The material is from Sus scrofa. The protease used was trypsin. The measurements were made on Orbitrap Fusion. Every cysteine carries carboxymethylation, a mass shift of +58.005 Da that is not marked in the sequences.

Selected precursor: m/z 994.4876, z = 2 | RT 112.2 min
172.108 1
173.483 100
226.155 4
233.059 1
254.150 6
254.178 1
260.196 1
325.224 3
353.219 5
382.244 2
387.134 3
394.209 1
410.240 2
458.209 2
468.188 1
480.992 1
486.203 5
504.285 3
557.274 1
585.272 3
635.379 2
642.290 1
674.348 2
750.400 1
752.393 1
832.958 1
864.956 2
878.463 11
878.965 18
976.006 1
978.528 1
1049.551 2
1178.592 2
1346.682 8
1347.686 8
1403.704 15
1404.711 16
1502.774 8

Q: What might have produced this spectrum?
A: CAPGVVGPAEADIDFDIIK
Posterior probability: 99%
Runners-up: -

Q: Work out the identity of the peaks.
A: {"878.965": "y17(2+) 13C", "1404.711": "y13 13C", "1403.704": "y13", "878.463": "y17(2+)", "1502.774": "y14", "1347.686": "y12 13C", "1346.682": "y12", "254.150": "PGV internal", "486.203": "b5", "353.219": "PGVV internal", "585.272": "b6", "387.134": "b4", "458.209": "a5", "1049.551": "y9", "1178.592": "y10", "635.379": "y5", "410.240": "PGVVG internal", "642.290": "b7", "750.400": "y6", "557.274": "a6", "233.059": "b2", "260.196": "y2", "468.188": "b5-H2O"}

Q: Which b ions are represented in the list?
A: b2, b4, b5, b6 and b7.

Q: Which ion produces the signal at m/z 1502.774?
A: The ion observed at m/z 1502.774 is y14. It represents the last 14 residues (VGPAEADIDFDIIK), charge 1+.

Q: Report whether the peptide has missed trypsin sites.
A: The peptide contains none.